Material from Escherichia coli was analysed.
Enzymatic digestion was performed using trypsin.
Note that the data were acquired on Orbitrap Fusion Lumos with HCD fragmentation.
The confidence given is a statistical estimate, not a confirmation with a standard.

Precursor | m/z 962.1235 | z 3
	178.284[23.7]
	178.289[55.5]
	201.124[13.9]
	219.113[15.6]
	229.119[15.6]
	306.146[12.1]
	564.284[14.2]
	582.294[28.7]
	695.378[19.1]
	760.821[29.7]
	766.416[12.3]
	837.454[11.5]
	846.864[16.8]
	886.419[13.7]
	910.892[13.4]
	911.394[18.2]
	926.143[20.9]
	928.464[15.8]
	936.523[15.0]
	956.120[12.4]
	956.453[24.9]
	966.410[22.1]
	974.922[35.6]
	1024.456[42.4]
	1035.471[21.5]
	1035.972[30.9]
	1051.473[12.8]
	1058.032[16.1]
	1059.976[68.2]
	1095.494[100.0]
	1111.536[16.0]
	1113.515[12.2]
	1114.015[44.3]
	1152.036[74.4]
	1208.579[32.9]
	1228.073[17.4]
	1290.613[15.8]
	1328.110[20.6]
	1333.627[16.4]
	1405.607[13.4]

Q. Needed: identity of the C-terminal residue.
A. Lysine (K)

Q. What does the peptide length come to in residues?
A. Number of residues: 26.

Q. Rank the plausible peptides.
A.
#1 FASYLIAAVQQATN[Deamidated]GHC[Carbamidomethyl]AIC[Carbamidomethyl]ETMAQK - high, 95%

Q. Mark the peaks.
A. 219.113 [b2]; 306.146 [b3]; 564.284 [b5-H2O]; 582.294 [b5]; 695.378 [b6]; 760.821 [y13++]; 766.416 [b7]; 837.454 [b8]; 846.864 [y15++]; 910.892 [y16++]; 911.394 [y16++ 13C]; 936.523 [b9]; 956.120 [parent-H2O+++]; 956.453 [parent-NH3+++]; 966.410 [y17-NH3++]; 974.922 [y17++]; 1024.456 [y18++]; 1059.976 [y19++]; 1095.494 [y20++]; 1152.036 [y21++]; 1208.579 [y22++]; 1333.627 [y24++]; 1405.607 [y12]

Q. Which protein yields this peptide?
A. HTH-type transcriptional regulator MalT (malT, Q8X701), residues 74 to 99.